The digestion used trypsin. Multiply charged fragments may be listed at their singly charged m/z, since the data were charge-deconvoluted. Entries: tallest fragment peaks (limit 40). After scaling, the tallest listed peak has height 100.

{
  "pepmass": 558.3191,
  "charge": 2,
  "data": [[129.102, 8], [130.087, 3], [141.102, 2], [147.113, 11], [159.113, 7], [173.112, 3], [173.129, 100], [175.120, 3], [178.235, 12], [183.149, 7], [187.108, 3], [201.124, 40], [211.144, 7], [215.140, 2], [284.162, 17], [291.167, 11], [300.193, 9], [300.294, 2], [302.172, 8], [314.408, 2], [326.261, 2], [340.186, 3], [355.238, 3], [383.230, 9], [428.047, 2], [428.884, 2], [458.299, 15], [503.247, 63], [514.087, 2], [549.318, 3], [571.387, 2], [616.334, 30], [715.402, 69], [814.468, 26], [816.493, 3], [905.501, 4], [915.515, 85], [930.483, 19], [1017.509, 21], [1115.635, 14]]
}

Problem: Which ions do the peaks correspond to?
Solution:
- y1-H2O, 129.102
- y1-NH3, 130.087
- y1, 147.113
- a2, 173.129
- internal LP-CO, 183.149
- b2, 201.124
- internal LP, 211.144
- b3-H2O, 284.162
- y3, 291.167
- internal VTV, 300.193
- b3, 302.172
- b4-H2O, 383.230
- y5, 503.247
- parent-H2O^2+, 549.318
- y6, 616.334
- y7, 715.402
- y8, 814.468
- y9, 915.515
- parent, 1115.635

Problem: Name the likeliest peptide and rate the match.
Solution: TVTVVLPN(deam)GSK
Estimated confidence: secure
Could also be: n/a

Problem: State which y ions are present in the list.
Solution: y1, y3, y5, y6, y7, y8 and y9.

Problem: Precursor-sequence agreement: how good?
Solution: Referenced to the computed m/z of 558.3190, the error is +0.2 ppm.

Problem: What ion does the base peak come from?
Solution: The peak at m/z 173.129 is a2: the first 2 residues (TV), charge 1+, minus CO.

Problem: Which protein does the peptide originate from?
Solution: gamma-glutamylcyclotransferase (LOC113501843, A0A7E5WEU5, Trichoplusia ni), residues 113 to 123.